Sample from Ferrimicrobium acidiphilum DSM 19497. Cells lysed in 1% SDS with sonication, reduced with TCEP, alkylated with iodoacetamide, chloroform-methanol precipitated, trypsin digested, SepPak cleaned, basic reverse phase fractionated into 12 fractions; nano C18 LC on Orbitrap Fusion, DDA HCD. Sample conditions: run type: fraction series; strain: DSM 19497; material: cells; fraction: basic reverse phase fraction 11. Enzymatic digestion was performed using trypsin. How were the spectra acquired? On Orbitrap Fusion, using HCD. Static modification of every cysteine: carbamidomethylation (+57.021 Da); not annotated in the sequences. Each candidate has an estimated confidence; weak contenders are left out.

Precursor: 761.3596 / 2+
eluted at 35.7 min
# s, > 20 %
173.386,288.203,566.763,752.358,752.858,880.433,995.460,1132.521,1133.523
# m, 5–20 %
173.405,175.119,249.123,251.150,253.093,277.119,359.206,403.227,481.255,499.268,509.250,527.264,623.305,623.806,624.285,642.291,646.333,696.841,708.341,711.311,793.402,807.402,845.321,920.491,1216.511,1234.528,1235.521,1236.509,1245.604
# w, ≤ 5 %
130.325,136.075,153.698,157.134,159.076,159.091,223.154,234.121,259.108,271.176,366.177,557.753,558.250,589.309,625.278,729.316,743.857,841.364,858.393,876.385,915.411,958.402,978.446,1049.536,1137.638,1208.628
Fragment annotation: 175.119 = y1; 288.203 = y2; 403.227 = y3; 589.309 = y4; 646.333 = y5; 793.402 = y6; 880.433 = y7; 995.460 = y8; 1132.521 = y9; 566.763 = y9^2; 1245.604 = y10; 623.305 = y10^2; 696.841 = y11^2; 277.119 = b2; 527.264 = b4; 642.291 = b5; 729.316 = b6; 876.385 = b7; 1234.528 = b10; 271.176 = y2-17; 557.753 = y9-18^2; 558.250 = y9-17^2; 259.108 = b2-18; 509.250 = b4-18; 624.285 = b5-18; 711.311 = b6-18; 915.411 = b8-18; 1216.511 = b10-18; 249.123 = a2; 499.268 = a4; 752.358 = precursor-18^2; 223.154 = internal-LH-28; 251.150 = internal-LH; 253.093 = internal-HD; 366.177 = internal-LHD; 159.091 = Imm-W; 623.806 = y10^2 iso1; 752.858 = precursor-18^2 iso1; 1133.523 = y9 iso1; 1235.521 = b10 iso1
Suggested sequence: EFLHDSFGWDIR
Certainty: 99%
Share of listed intensity explained: 83% | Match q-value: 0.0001